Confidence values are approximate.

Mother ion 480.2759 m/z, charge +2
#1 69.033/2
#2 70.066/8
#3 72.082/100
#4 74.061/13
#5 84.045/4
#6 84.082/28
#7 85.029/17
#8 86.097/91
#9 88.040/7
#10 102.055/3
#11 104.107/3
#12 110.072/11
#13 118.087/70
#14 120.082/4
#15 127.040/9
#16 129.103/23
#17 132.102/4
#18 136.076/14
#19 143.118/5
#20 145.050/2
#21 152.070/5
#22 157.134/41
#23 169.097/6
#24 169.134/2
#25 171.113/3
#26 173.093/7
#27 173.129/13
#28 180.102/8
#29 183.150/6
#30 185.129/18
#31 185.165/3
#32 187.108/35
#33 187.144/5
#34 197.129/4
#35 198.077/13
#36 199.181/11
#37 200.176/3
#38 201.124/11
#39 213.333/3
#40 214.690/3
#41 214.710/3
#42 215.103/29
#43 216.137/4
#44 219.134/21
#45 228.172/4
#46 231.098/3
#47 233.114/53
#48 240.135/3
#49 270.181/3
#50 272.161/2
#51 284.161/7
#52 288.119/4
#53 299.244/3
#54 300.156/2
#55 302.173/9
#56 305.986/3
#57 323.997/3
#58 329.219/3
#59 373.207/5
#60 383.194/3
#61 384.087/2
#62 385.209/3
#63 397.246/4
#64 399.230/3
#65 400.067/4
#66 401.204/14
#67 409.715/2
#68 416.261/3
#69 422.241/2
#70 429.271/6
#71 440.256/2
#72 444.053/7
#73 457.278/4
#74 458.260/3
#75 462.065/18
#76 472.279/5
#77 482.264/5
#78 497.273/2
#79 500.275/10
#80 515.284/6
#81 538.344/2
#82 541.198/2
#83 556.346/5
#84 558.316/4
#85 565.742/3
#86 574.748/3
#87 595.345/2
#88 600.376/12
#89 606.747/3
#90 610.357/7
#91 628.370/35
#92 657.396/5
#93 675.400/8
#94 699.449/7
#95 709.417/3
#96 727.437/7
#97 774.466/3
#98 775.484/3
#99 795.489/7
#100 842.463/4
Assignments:
118.087,y1 +V
233.114,y2 +D
228.172,b2 +KV
329.219,b3 +T
458.260,b4 +E
515.284,b5 +G
628.370,b6 +L
727.437,b7 +V
842.463,b8 +D
215.103,y2-H2O
440.256,b4-H2O
497.273,b5-H2O
610.357,b6-H2O
200.176,a2
600.376,a6
143.118,internal GL-CO
171.113,internal GL
173.129,internal VT-CO
201.124,internal VT
231.098,internal TE
270.181,internal GLV
288.119,internal TEG
300.156,internal EGL
385.209,internal GLVD
401.204,internal TEGL
72.082,imm. V
74.061,imm. T
84.045,imm. E-H2O
84.082,imm. K-NH3
86.097,imm. L/I
88.040,imm. D
102.055,imm. E
Hits:
  KVTEGLVDV 99%
Theoretical neutral mass: 958.5335 Da | Intensity explained: 54% | Backbone bonds with an ion: 7 of 8 | From protein: Heterogeneous nuclear ribonucleoprotein R (HNRNPR, O43390) | Position in protein: 268-276 | Neutral mass: 958.537 Da

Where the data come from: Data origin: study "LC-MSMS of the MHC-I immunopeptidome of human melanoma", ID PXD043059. Source organism: Homo sapiens. No protease step here; the peptides were measured undigested. Mass spectrometer used: orbitrap.